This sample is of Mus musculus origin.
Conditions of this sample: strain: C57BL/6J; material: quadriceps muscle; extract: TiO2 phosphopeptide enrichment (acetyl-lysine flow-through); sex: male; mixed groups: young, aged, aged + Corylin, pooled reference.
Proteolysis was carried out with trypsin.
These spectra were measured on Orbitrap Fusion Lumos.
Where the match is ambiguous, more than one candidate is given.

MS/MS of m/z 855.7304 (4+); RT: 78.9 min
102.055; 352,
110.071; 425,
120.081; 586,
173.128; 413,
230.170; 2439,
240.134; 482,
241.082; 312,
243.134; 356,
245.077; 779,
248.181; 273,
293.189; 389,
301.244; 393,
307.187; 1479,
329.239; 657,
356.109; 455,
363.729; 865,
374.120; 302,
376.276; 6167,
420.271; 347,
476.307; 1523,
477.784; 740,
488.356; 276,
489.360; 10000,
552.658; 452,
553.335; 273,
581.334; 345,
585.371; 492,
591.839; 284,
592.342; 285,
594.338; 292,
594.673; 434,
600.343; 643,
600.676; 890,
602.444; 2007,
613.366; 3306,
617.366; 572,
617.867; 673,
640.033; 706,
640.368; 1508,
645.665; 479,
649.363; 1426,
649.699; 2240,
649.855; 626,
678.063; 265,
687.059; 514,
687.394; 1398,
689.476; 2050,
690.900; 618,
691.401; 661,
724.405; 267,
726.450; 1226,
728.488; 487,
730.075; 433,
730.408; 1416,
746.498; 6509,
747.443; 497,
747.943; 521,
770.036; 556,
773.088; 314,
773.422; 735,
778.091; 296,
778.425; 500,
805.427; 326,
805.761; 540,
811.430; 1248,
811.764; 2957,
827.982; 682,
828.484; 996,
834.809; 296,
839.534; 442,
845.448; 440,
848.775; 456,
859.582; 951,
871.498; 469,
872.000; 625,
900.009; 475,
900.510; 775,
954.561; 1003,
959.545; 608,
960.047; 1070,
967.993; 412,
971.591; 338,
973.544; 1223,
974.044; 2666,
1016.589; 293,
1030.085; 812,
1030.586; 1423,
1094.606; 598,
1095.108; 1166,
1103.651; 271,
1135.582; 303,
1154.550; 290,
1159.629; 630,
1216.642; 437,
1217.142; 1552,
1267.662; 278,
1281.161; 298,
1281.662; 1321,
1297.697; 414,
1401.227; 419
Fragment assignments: y1 +K(tmt) at 376.28, y2 +L at 489.36, y3 +I at 602.44, y4 +S at 689.48, y5 +G at 746.50, y6 +L at 859.58, y8 +DE at 1103.65, b1 +(tmt)-V at 329.24, b2 +F at 476.31, b3 +H at 613.37, b3²⁺ at 307.19, b4 +I at 726.45, b4²⁺ at 363.73, b5 +L at 839.53, b5²⁺ at 420.27, b6 +D at 954.56, b6²⁺ at 477.78, b7²⁺ +K(succ) at 591.84, b8 +D at 1297.70, b9²⁺ +K(tmt) at 827.98, b10²⁺ +S at 871.50, b10³⁺ at 581.33, b11²⁺ +G at 900.01, b11³⁺ at 600.34, b12²⁺ +F at 973.54, b13²⁺ +I at 1030.09, b13³⁺ at 687.06, b14²⁺ +E at 1094.61, b14³⁺ at 730.08, b15³⁺ +E at 773.09, b16²⁺ +D at 1216.64, b16³⁺ at 811.43, b17²⁺ +E at 1281.16, y5-H2O at 728.49, y7-NH3 at 971.59, b20-NH3²⁺ at 1401.23, a1 at 301.24, a3 at 585.37, internal IE at 243.13, internal ED at 245.08, internal EED-H2O at 356.11, internal EED at 374.12, immonium E at 102.06, immonium H at 110.07, immonium F at 120.08, intact tag at 230.17, b7²⁺ isotope at 592.34, b11³⁺ isotope at 600.68, b15³⁺ isotope at 773.42, b16³⁺ isotope at 811.76, b9²⁺ isotope at 828.48, b10²⁺ isotope at 872.00, b11²⁺ isotope at 900.51, b12²⁺ isotope at 974.04, b13²⁺ isotope at 1030.59, b14²⁺ isotope at 1095.11
Leading candidate: (tmt)-VFHILDK(succ)DK(tmt)SGFIEEDELGSILK(tmt)
Est. probability: 90%
Theoretical neutral mass: 3418.8844 Da; Matched intensity: 71%; From protein: Parvalbumin alpha (Pvalb, P32848); Position in protein: 47-69; Organism: Mus musculus; Neutral mass: 3418.892 Da; Residues whose order the peaks leave open: none